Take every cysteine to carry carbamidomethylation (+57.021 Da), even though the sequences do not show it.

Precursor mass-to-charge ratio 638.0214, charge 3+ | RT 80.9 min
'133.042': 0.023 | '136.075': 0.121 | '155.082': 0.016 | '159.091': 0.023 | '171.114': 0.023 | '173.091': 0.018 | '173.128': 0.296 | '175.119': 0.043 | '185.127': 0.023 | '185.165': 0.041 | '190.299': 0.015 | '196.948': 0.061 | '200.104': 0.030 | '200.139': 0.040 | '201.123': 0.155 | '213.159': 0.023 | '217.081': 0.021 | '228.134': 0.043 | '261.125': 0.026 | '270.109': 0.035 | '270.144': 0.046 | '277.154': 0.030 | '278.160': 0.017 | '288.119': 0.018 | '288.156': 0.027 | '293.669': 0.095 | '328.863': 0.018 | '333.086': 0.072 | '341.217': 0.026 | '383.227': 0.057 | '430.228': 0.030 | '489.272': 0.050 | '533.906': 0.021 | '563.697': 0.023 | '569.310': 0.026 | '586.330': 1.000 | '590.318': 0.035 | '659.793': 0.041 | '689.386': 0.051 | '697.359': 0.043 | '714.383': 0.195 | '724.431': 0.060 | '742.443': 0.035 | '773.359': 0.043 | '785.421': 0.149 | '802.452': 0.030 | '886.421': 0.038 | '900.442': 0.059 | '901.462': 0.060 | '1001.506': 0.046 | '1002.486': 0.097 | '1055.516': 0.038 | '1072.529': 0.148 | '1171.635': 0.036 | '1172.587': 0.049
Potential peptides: {"SLSLLNIVATDAQPSNIR": 0.99}
PTMs: none; Elemental formula: C82H142N24O28; Theoretical neutral mass: 1911.0425 Da; Intensity explained: 74%; From protein: Importin N-terminal domain-containing protein (SMACR_04482, A0A8S9A044); Position in protein: 38-55; Protein's organism: Sordaria macrospora; Observed mass: 1911.042 Da; Termini: one end was not made by the enzyme
Interpreted peaks: 155.082 internal AT-18, 171.114 internal VA, 173.091 internal AT, 173.128 a2, 175.119 y1, 185.165 internal IV-28, 200.104 internal AQ, 200.139 internal LN-28, 201.123 b2, 213.159 internal IV, 217.081 internal TD, 228.134 internal LN, 270.109 internal ATD-18, 270.144 b3-18, 288.119 internal ATD, 288.156 b3, 293.669 y5^2+, 341.217 internal LLN, 383.227 b4-18, 489.272 y4, 569.310 y5-17, 586.330 y5, 697.359 y6-17, 714.383 y6, 724.431 b7-17, 785.421 y7, 900.442 y8, 1001.506 y9, 1055.516 y10-17, 1072.529 y10

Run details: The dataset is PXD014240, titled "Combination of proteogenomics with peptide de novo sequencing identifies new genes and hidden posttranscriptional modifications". Sample species: Sordaria macrospora. Digestion of the proteins employed trypsin.